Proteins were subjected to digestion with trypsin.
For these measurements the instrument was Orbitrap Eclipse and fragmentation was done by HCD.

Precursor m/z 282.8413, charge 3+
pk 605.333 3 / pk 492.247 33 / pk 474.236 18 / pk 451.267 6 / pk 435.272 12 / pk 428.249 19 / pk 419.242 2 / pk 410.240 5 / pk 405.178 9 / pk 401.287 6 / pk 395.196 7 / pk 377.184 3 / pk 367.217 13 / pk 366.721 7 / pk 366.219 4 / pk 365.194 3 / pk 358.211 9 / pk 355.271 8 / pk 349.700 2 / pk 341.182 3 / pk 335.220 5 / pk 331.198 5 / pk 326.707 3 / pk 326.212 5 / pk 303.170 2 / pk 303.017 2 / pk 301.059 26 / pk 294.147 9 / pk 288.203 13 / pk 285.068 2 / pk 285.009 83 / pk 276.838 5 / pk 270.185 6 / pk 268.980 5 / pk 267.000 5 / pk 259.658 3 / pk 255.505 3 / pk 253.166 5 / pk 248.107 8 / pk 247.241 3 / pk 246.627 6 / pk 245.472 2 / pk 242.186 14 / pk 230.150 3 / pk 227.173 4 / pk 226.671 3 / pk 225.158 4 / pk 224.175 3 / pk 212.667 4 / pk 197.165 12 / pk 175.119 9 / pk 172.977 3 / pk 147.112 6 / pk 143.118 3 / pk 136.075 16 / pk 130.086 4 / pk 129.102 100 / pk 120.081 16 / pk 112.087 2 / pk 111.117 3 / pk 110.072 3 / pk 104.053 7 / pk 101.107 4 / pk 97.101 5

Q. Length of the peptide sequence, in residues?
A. Its length is 7 residues.

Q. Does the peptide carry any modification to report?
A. Modified: yes (oxidation on M6).

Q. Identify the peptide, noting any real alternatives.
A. IKIPTM[Oxidation]K
Conf.: high, 99%
Not ruled out: none close

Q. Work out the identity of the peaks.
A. K immonium = 101.107 | M immonium = 104.053 | y1-H2O+ = 129.102 | y1-NH3+ = 130.086 | y1+ = 147.112 | b2-H2O+ = 224.175 | b2-NH3+ = 225.158 | y2-CH4SO+ = 230.150 | b2+ = 242.186 | y4++ = 246.627 | precursor-H2O+++ = 276.838 | y2+ = 294.147 | y5++ = 303.170 | y3-CH4SO+ = 331.198 | y6-CH4SO++ = 335.220 | b3+ = 355.271 | y6-H2O++ = 358.211 | y6++ = 367.217 | y3-H2O+ = 377.184 | y3+ = 395.196 | y4-CH4SO+ = 428.249 | y4-H2O+ = 474.236 | y4+ = 492.247 | y5+ = 605.333

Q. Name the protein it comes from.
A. Neuroblast differentiation-associated protein AHNAK isoform X20 (Ahnak, A0A9J7GVT0), residues 307 to 313 (other genes whose proteins hold it: 1).

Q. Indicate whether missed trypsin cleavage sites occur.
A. The chain stayed uncut after K2, which makes 1.

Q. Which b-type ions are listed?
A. b2 and b3.